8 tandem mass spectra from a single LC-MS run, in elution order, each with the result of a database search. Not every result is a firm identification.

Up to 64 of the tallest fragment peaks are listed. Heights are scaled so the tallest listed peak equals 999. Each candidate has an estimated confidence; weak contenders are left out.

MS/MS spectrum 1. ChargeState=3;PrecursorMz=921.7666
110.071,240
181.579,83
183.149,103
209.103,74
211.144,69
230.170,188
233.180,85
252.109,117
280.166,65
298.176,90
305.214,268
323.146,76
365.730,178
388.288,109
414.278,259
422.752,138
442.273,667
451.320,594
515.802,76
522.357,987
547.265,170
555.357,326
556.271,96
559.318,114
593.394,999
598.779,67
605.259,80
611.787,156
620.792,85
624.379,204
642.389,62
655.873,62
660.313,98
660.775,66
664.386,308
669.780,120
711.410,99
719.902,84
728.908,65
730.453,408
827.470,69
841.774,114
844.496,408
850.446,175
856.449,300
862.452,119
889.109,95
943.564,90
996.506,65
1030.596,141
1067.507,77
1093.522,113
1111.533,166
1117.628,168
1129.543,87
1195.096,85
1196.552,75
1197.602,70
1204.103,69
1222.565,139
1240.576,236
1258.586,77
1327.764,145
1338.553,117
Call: [TMTpro]-HLSS[Phospho]TS[Phospho]DDEPLSSVNHAAK[TMTpro]
P(correct): 0.50
Alternatives: [TMTpro]-HLSS[Phospho]T[Phospho]SDDEPLSSVNHAAK[TMTpro] (0.20); [TMTpro]-HLSST[Phospho]S[Phospho]DDEPLSSVNHAAK[TMTpro] (0.20)
The doubt is over which residue is modified.
Protein match: Cap-specific mRNA (nucleoside-2'-O-)-methyltransferase 1 (Cmtr1, Q9DBC3) | Neutral mass: 2762.278 Da
Peak assignments, taking the likeliest candidate: 593.394 -> y3, 522.357 -> y2, 442.273 -> b1, 451.320 -> y1, 844.496 -> y5, 730.453 -> y4, 555.357 -> b2, 664.386 -> y10++, 305.214 -> intact tag, 414.278 -> a1, 110.071 -> H immonium, 624.379 -> b3-H2O, 365.730 -> y4++, 1117.628 -> y8, 1327.764 -> y10, 1030.596 -> y7, 422.752 -> y5++, 669.780 -> b9-H3PO4++, 1338.553 -> b9-H3PO4, 252.109 -> int NH, 559.318 -> y8++, 183.149 -> int PL-CO, 711.410 -> b4-H3PO4, 889.109 -> p-H3PO4+++, 298.176 -> int PLS, 943.564 -> y6, 719.902 -> y11-H2O++, 605.259 -> b8-H3PO4++, 323.146 -> int NHA, 515.802 -> y7++, 209.103 -> int HA, 827.470 -> y5-NH3, 211.144 -> int PL, 280.166 -> int PLS-H2O, 728.908 -> y11++, 642.389 -> b3, 655.873 -> y10-NH3++

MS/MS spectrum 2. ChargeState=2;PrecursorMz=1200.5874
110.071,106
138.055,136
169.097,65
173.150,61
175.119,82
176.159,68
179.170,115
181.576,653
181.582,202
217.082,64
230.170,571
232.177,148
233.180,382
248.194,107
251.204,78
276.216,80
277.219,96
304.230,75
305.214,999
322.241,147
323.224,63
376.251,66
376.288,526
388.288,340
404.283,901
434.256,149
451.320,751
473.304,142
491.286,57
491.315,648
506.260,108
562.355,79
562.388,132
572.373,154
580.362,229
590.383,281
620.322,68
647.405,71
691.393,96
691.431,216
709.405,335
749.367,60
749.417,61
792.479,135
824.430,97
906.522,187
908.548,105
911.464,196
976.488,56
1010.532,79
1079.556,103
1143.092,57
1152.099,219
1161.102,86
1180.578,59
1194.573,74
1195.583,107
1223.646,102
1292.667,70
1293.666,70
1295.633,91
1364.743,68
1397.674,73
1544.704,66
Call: [TMTpro]-VSVTTNTTDS[Phospho]VSDEEK[TMTpro]
P(correct): 0.99
Alternatives: nothing close
Mods: a TMTpro tag on the N-terminus, phosphorylation on S10 and a TMTpro tag on K16 | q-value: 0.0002 | Protein match: Dual E2 ubiquitin-conjugating enzyme/E3 ubiquitin-protein ligase BIRC6 (Birc6, O88738) | Neutral mass: 2399.160 Da
Peak assignments: 305.214 -> intact tag, 404.283 -> b1, 451.320 -> y1, 491.315 -> b2, 376.288 -> a1, 709.405 -> y3, 590.383 -> b3, 580.362 -> y2, 691.431 -> b4, 911.464 -> y5, 906.522 -> b6, 572.373 -> b3-H2O, 473.304 -> b2-H2O, 792.479 -> b5, 562.388 -> a3, 1195.583 -> y8-H3PO4 isotope, 1079.556 -> y7-H3PO4, 1223.646 -> b9, 824.430 -> y4, 691.393 -> y3-H2O, 1295.633 -> y9-H3PO4, 562.355 -> y2-H2O, 1010.532 -> y6, 1194.573 -> y8-H3PO4, 1292.667 -> b10-H3PO4, 1293.666 -> b10-H3PO4 isotope, 217.082 -> int TD

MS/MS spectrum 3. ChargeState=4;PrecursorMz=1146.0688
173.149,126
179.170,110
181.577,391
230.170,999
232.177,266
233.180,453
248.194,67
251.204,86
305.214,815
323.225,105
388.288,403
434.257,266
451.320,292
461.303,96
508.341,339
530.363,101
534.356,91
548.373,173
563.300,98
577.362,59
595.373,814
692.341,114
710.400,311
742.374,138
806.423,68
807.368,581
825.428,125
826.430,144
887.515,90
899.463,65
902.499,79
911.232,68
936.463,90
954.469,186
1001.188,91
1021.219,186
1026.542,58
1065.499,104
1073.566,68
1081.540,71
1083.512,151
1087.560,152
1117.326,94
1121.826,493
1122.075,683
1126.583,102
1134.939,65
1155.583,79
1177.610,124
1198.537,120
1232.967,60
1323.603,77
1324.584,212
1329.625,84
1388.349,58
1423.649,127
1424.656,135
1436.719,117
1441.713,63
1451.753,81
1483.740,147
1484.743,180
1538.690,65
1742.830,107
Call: [TMTpro]-EEEDK[TMTpro]EDEEK[TMTpro]PK[TMTpro]IEDVGS[Phospho]DEEDDSGK[TMTpro]
P(correct): 0.99
Alternatives: nothing close
Mods: a TMTpro tag on the N-terminus, a TMTpro tag on K5, a TMTpro tag on K10, a TMTpro tag on K12, phosphorylation on S18 and a TMTpro tag on K26 | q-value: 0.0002 | Protein match: Heat shock protein HSP 90-beta (Hsp90ab1, P11499) | Neutral mass: 4580.246 Da
Peak assignments: 305.214 -> intact tag, 595.373 -> y3, 807.368 -> b4, 508.341 -> y2, 710.400 -> y4, 451.320 -> y1, 434.257 -> b1, 1324.584 -> y10-H3PO4, 954.469 -> y6, 1484.743 -> b7 isotope, 1087.560 -> b10++, 1083.512 -> y7, 1483.740 -> b7, 742.374 -> b7++, 1424.656 -> y11-H3PO4 isotope, 1423.649 -> y11-H3PO4, 825.428 -> y5, 1198.537 -> y8, 692.341 -> b3, 1065.499 -> y7-H2O, 563.300 -> b2, 887.515 -> int PK[TMTpro]IED, 936.463 -> y6-H2O, 1329.625 -> b23+++, 1155.583 -> y16-H3PO4++, 806.423 -> int EEDK[TMTpro], 1538.690 -> y12-H3PO4, 577.362 -> y3-H2O

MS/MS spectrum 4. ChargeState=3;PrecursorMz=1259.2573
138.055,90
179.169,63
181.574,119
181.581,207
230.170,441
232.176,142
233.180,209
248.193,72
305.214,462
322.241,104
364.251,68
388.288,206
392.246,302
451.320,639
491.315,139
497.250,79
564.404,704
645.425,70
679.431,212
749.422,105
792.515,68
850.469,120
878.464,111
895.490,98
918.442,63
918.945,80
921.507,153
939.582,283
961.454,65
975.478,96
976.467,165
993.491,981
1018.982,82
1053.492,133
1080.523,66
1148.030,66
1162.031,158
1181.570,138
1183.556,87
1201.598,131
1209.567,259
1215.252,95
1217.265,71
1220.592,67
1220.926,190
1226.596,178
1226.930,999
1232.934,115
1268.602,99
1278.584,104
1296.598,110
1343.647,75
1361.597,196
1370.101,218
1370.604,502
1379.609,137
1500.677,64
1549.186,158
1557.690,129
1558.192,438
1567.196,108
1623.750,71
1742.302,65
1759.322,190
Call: [TMTpro]-SSGGREDSESPGTQRSNS[Phospho]SEASSGDFLDLK[TMTpro]
P(correct): 0.70
Alternatives: [TMTpro]-SSGGREDSESPGTQRSNSS[Phospho]EASSGDFLDLK[TMTpro] (0.10); [TMTpro]-SSGGREDSESPGTQRSNSSEAS[Phospho]SGDFLDLK[TMTpro] (0.05); [TMTpro]-SSGGREDSESPGTQRSNSSEASS[Phospho]GDFLDLK[TMTpro] (0.05)
The doubt is over which residue is modified.
Protein match: Jupiter microtubule associated homolog 1 (Jpt1, P97825) | Neutral mass: 3774.750 Da
Peak assignments, taking the likeliest candidate: 993.491 -> b7, 564.404 -> y2, 451.320 -> y1, 1370.604 -> b25-H3PO4++ isotope, 305.214 -> intact tag, 1558.192 -> b28-H3PO4++ isotope, 392.246 -> b1, 939.582 -> y5, 1209.567 -> b9, 1370.101 -> b25-H3PO4++, 679.431 -> y3, 1226.596 -> p-H3PO4+++, 976.467 -> b7-NH3, 1181.570 -> a9, 1053.492 -> b18-H3PO4++, 1557.690 -> b28-H3PO4++, 850.469 -> a6, 878.464 -> b6, 1296.598 -> b10, 749.422 -> b5, 1278.584 -> b10-H2O, 1268.602 -> a10, 975.478 -> b7-H2O, 1018.982 -> b17++, 918.945 -> b15++ isotope, 497.250 -> b7++, 364.251 -> a1, 792.515 -> y4, 1080.523 -> b8, 918.442 -> b15++

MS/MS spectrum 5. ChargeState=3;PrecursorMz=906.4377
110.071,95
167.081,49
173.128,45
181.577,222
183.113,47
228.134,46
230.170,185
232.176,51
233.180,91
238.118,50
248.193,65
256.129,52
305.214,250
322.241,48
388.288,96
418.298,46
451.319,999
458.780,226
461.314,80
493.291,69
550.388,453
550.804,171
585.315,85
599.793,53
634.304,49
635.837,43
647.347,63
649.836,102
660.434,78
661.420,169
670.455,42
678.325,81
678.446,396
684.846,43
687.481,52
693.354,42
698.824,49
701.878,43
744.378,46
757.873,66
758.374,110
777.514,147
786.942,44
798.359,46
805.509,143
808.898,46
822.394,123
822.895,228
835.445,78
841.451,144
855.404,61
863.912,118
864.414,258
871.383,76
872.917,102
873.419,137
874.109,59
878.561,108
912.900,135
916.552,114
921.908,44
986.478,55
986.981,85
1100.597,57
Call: [TMTpro]-RIINDS[Phospho]DS[Phospho]ESEETVQVK[TMTpro]
P(correct): 0.98
Alternatives: nothing close
Mods: a TMTpro tag on the N-terminus, phosphorylation on S6, phosphorylation on S8 and a TMTpro tag on K17 | Protein match: Replication factor C subunit 1 (Rfc1, G3UWX1) | Neutral mass: 2716.291 Da
Peak assignments: 451.319 -> y1, 550.388 -> y2, 678.446 -> y3, 305.214 -> intact tag, 458.780 -> b5++, 550.804 -> b7-H3PO4++, 661.420 -> y3-NH3, 777.514 -> y4, 916.552 -> b5, 878.561 -> y5, 461.314 -> b1, 660.434 -> y3-H2O, 871.383 -> b12-H3PO4++, 493.291 -> b6-H3PO4++, 1100.597 -> b7-H3PO4, 599.793 -> b7++, 687.481 -> b3, 634.304 -> b8-H3PO4++, 698.824 -> b9-H3PO4++, 228.134 -> int IN, 921.908 -> b13-H3PO4++, 670.455 -> b3-NH3

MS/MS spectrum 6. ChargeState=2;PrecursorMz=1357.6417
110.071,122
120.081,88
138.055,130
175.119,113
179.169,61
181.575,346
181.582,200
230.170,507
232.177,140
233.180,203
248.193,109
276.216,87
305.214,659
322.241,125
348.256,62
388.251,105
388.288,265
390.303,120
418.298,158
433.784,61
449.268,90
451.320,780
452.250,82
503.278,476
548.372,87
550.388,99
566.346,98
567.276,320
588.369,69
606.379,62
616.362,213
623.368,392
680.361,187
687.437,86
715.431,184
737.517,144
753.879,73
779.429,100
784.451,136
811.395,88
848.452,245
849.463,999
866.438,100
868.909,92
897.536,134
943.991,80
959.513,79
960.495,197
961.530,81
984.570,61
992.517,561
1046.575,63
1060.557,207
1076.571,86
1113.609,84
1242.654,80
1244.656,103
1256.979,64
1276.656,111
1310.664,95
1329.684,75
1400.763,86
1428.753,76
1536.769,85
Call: [TMTpro]-M[Oxidation]DLVS[Phospho]LSEESVM[Oxidation]QPEGDK[TMTpro]
P(correct): 0.85
Alternatives: [TMTpro]-M[Oxidation]DLVSLS[Phospho]EESVM[Oxidation]QPEGDK[TMTpro] (0.10)
The doubt is over which residue is modified.
Mods: a TMTpro tag on the N-terminus, oxidation on M1, phosphorylation on S5, oxidation on M12 and a TMTpro tag on K18 | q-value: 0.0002 | Protein match: Ribosomal protein S6 kinase delta-1 (Rps6kc1, Q8BLK9) | Neutral mass: 2713.269 Da
Peak assignments, taking the likeliest candidate: 849.463 -> y5, 451.320 -> y1, 305.214 -> intact tag, 503.278 -> b2-CH4SO, 623.368 -> y3, 567.276 -> b2, 848.452 -> b5-H3PO4, 616.362 -> b3-CH4SO, 1060.557 -> y7-CH4SO, 960.495 -> y6-NH3, 680.361 -> b3, 715.431 -> b4-CH4SO, 779.429 -> b4, 566.346 -> y2, 1310.664 -> y9, 452.250 -> b1, 961.530 -> b6-H3PO4, 959.513 -> y6-H2O

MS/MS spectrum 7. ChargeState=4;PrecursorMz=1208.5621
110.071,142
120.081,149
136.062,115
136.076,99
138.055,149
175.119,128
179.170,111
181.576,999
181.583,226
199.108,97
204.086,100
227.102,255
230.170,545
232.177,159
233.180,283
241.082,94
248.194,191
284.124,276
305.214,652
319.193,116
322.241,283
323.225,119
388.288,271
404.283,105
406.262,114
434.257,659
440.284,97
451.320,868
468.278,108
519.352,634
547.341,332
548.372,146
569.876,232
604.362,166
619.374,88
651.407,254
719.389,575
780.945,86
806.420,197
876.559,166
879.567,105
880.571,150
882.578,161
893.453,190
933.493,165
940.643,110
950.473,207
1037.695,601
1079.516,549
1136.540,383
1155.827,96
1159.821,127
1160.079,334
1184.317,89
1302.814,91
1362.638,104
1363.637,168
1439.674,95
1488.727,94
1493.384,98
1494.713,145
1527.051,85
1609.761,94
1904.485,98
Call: [TMTpro]-ELGDSSGEGPEFVEEEEEVALRS[Phospho]DS[Phospho]EGSDYTPGK[TMTpro]K[TMTpro]
P(correct): 0.70
Alternatives: [TMTpro]-ELGDSSGEGPEFVEEEEEVALRSDS[Phospho]EGS[Phospho]DYTPGK[TMTpro]K[TMTpro] (0.10); [TMTpro]-ELGDSSGEGPEFVEEEEEVALRS[Phospho]DSEGS[Phospho]DYTPGK[TMTpro]K[TMTpro] (0.05)
The doubt is over which residue is modified.
Protein match: Chromodomain-helicase-DNA-binding protein 4 (Chd4, Q6PDQ2) | Neutral mass: 4830.219 Da
Peak assignments, taking the likeliest candidate: 451.320 -> y1, 434.257 -> b1, 305.214 -> intact tag, 519.352 -> y4++, 1037.695 -> y4, 719.389 -> b4, 1079.516 -> b8, 1136.540 -> b9, 547.341 -> b2, 284.124 -> int EGP, 227.102 -> int PE, 651.407 -> y6++, 569.876 -> y5++, 950.473 -> b7, 806.420 -> b5, 893.453 -> b6, 1363.637 -> b11 isotope, 604.362 -> b3, 120.081 -> F immonium, 406.262 -> a1, 940.643 -> y3, 1362.638 -> b11, 136.076 -> Y immonium, 199.108 -> int TP, 780.945 -> y9++

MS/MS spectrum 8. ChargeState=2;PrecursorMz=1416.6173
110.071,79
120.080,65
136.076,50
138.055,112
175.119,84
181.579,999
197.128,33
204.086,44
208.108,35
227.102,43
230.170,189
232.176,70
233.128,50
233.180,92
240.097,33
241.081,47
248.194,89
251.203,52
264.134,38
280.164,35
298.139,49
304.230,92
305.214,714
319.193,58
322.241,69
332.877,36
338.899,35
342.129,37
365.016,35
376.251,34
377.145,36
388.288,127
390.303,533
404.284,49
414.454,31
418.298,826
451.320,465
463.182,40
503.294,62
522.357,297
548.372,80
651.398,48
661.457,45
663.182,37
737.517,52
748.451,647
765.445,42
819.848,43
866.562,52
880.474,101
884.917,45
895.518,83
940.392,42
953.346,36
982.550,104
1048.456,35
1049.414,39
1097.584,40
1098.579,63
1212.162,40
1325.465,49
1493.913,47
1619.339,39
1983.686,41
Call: [TMTpro]-LPYSDGY[Phospho]S[Phospho]DASDDSFPEAK[TMTpro]
P(correct): 0.45
Alternatives: [TMTpro]-LPYSDGYS[Phospho]DAS[Phospho]DDSFPEAK[TMTpro] (0.25); [TMTpro]-LPYSDGY[Phospho]SDAS[Phospho]DDSFPEAK[TMTpro] (0.25)
The doubt is over which residue is modified.
Protein match: CTP synthase 2 (Ctps2, P70303) | Neutral mass: 2831.220 Da
Peak assignments, taking the likeliest candidate: 418.298 -> b1, 305.214 -> intact tag, 748.451 -> y4, 390.303 -> a1, 451.320 -> y1, 522.357 -> y2, 982.550 -> y6, 880.474 -> b5, 895.518 -> y5, 120.080 -> F immonium, 136.076 -> Y immonium, 298.139 -> int PEA, 651.398 -> y3, 227.102 -> int PE, 765.445 -> b4, 1097.584 -> y7, 463.182 -> int PYSD

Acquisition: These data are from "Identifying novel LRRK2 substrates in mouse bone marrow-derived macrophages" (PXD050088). Derived from Mus musculus. The study asks how the Parkinson's disease-linked LRRK2 G2019S variant, and a kinase-dead D1994A mutant, change LRRK2 substrate phosphorylation in mouse bone marrow-derived macrophages after lysosomal damage. Wild-type and mutant macrophages, untreated or treated with LLOMe, were compared by TMTpro 16-plex proteomics and phosphoproteomics with four replicates per condition. The sample: material: bone marrow-derived macrophages. The digest was prepared with trypsin. How were the spectra acquired? On Orbitrap Eclipse, using HCD.